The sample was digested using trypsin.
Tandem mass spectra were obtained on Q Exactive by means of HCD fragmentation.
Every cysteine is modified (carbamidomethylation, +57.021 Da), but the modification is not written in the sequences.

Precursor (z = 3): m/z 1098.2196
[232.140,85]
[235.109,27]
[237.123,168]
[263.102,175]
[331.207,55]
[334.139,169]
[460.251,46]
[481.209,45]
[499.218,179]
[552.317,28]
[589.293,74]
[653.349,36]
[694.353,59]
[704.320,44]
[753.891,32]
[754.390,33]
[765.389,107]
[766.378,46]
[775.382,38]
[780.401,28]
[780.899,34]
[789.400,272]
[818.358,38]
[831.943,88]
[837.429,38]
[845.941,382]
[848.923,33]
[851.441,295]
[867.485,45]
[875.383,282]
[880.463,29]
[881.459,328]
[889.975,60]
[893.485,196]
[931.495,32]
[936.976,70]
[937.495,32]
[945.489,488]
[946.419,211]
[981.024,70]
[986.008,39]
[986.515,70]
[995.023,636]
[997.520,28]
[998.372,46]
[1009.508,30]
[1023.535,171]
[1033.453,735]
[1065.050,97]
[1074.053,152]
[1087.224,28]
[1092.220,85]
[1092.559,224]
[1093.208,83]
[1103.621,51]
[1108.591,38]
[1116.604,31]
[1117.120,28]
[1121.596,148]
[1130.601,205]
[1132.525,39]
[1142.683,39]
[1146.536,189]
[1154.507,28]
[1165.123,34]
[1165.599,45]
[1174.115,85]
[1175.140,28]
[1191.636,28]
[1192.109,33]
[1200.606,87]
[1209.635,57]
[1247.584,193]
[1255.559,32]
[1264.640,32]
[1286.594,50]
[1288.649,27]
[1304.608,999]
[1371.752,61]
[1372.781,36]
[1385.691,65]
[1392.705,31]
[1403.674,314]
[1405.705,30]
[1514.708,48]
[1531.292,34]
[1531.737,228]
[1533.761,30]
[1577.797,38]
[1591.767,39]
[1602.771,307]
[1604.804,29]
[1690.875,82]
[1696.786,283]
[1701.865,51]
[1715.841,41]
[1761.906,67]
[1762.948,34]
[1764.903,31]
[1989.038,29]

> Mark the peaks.
y2 (232.140); y3 (331.207); y4 (460.251); b10^2 (552.317); y5 (589.293); b12^2 (653.349); b6 (694.353); y6 (704.320); b7 (765.389); y15^2 (766.378); b15-H2O^2 (780.401); b15-H2O^2 iso1 (780.899); b15^2 (789.400); y7 (818.358); b16-NH3^2 (837.429); b16^2 (845.941); y8 (875.383); b17^2 (881.459); b8 (893.485); b18-NH3^2 (936.976); b18^2 (945.489); y9 (946.419); b19-NH3^2 (986.515); b19^2 (995.023); b20^2 (1023.535); y10 (1033.453); b21-H2O^2 (1065.050); b21^2 (1074.053); precursor-H2O^3 (1092.220); precursor-H2O^3 iso1 (1092.559); b10 (1103.621); b22-H2O^2 (1121.596); b22^2 (1130.601); y11 (1146.536); b23-NH3^2 (1165.599); b23^2 (1174.115); b24^2 (1209.635); y12 (1247.584); y25^2 (1264.640); y13-H2O (1286.594); b12-NH3 (1288.649); y13 (1304.608); b13 (1392.705); y14 (1403.674); y15-NH3 (1514.708); y15 (1531.737); b15 (1577.797); y16 (1602.771); b16 (1690.875); y17 (1715.841); b17 (1761.906); b19 (1989.038)

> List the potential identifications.
GKIEEHAKPISDSNAIAQVGTISAGNDEEVGR
Match probability: 99%